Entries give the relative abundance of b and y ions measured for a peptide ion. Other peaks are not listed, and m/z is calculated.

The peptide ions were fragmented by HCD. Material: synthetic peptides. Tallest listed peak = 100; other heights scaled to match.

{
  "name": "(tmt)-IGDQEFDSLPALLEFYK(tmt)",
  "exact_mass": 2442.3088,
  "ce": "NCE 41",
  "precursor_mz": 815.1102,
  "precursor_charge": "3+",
  "MZ": [343.254, 376.276, 400.276, 515.303, 539.339, 643.361, 686.407, 772.404, 919.472, 928.534, 1034.499, 1041.618, 1112.655, 1121.531, 1209.708, 1234.615, 1331.668, 1402.705],
  "intensity": [26, 83, 7, 70, 75, 40, 72, 100, 19, 29, 62, 7, 5, 56, 17, 29, 2, 5],
  "annotation": ["b1", "y1", "b2", "b3", "y2", "b4", "y3", "b5", "b6", "y5", "b7", "y6", "y7", "b8", "y8", "b9", "b10", "b11"]
}

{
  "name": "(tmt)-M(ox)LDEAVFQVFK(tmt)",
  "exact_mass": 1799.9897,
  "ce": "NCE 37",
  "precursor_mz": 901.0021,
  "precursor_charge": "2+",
  "MZ": [376.276, 377.206, 490.290, 523.344, 605.317, 622.413, 734.359, 750.471, 805.396, 897.540, 904.465, 996.608, 1051.533, 1067.645, 1179.592, 1196.688, 1278.660, 1311.715, 1424.799],
  "intensity": [81, 23, 6, 100, 15, 51, 12, 37, 20, 66, 17, 24, 7, 21, 8, 30, 4, 13, 11],
  "annotation": ["y1", "b1", "b2", "y2", "b3", "y3", "b4", "y4", "b5", "y5", "b6", "y6", "b7", "y7", "b8", "y8", "b9", "y9", "y10"]
}

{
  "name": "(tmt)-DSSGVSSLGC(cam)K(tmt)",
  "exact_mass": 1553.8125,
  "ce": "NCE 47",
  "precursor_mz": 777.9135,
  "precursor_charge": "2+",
  "MZ": [345.197, 376.276, 432.229, 519.261, 536.306, 576.283, 593.328, 675.351, 706.412, 762.383, 793.444, 849.415, 880.476, 962.499, 1019.521, 1036.566],
  "intensity": [100, 36, 35, 39, 16, 79, 29, 30, 8, 22, 7, 11, 8, 3, 2, 1],
  "annotation": ["b1", "y1", "b2", "b3", "y2", "b4", "y3", "b5", "y4", "b6", "y5", "b7", "y6", "b8", "b9", "y8"]
}

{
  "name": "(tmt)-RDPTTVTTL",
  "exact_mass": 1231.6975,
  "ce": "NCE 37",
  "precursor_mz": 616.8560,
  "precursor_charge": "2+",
  "MZ": [132.102, 233.150, 334.197, 350.203, 386.271, 400.727, 450.261, 500.785, 501.298, 551.309, 732.414, 800.446, 899.515, 1000.562],
  "intensity": [18, 52, 8, 12, 10, 52, 45, 67, 100, 40, 8, 22, 22, 12],
  "annotation": ["y1", "y2", "y3", "b4 2+", "b1", "b5 2+", "b6 2+", "b7 2+", "b2", "b8 2+", "y7", "b5", "b6", "b7"]
}